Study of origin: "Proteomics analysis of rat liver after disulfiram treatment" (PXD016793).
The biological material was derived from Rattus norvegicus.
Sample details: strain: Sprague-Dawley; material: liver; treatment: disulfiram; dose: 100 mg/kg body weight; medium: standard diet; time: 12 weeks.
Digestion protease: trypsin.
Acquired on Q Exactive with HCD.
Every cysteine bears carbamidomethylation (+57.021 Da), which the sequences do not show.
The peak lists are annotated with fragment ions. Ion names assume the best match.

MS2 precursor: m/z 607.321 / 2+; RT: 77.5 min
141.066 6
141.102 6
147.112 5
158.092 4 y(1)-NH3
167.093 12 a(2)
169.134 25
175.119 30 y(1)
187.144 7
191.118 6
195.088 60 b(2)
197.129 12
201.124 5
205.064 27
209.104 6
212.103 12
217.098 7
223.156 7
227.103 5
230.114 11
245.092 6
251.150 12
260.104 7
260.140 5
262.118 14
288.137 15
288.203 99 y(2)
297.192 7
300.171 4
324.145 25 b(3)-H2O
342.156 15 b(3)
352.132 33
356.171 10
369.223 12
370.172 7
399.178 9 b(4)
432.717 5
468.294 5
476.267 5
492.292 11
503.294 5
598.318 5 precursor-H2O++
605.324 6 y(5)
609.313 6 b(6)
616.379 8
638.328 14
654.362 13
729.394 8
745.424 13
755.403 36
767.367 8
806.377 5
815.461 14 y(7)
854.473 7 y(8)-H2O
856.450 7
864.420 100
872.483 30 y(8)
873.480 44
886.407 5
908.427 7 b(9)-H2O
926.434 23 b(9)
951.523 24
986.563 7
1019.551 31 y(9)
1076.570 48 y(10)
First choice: HGFGPITTDIR (99%)
Formula: C54H84N16O16 | Theoretical neutral mass: 1212.6251 Da | Matched intensity: 42% | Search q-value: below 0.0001 | Neutral mass: 1212.627 Da | Order taken from the database: P5-I6, T7-D9
Apparently also in the isolation window: FNPVTGEVPPR [z=2] - 262.12: b(2); 369.22: y(3); 468.29: y(4); 755.40: y(7); 951.52: y(9)